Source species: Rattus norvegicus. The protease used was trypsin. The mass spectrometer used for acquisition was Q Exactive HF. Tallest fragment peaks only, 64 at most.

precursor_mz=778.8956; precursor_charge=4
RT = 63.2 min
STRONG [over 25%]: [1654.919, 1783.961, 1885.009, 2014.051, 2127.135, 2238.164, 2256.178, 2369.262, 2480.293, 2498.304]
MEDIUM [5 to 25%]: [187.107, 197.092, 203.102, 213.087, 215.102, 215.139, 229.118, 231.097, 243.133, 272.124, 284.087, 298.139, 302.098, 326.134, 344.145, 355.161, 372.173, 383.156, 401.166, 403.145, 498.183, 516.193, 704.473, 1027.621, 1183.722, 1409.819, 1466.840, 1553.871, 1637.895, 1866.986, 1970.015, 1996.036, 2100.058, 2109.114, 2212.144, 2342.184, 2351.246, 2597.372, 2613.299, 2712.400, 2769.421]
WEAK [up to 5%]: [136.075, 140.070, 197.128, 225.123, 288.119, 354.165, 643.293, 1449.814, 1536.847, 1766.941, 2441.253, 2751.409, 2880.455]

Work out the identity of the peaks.
ion	m/z
a2	187.107
b2-H2O	197.092
TE-CO internal	203.102
TE-H2O internal	213.087
b2	215.102
EL-CO internal	215.139
EL-H2O internal	225.123
VE internal	229.118
TE internal	231.097
EL internal	243.133
GDV internal	272.124
EGD-H2O internal	284.087
TEG internal	288.119
EGD internal	302.098
b3-H2O	326.134
b3	344.145
b4-H2O	383.156
b4	401.166
TEGD internal	403.145
b5-H2O	498.183
b5	516.193
y3	704.473
y6	1027.621
y7	1183.722
y9	1409.819
y10-NH3	1449.814
y10	1466.840
y11-NH3	1536.847
y11	1553.871
y12-NH3	1637.895
y12	1654.919
y13-NH3	1766.941
y13	1783.961
y14-H2O	1866.986
y14	1885.009
y15-H2O	1996.036
y15	2014.051
y16-H2O	2109.114
y16	2127.135
y17-H2O	2238.164
y17	2256.178
y18-H2O	2351.246
y18	2369.262
y19-H2O	2480.293
y19	2498.304
y20	2597.372
y21	2712.400
y22-H2O	2751.409
y22	2769.421
y23-H2O	2880.455

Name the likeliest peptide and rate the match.
[Acetyl]-ATEGDVELELETETSGPERPPEK[TMTpro]PR
Estimated probability: 0.99
Not ruled out: n/a

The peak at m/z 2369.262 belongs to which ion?
The peak at m/z 2369.262 is the ion y18, which here means the last 18 residues (LELETETSGPERPPEKPR), charge 1+.

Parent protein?
Huntingtin interacting protein K (Hypk, A0ABK0LRE4), residues 10 to 34.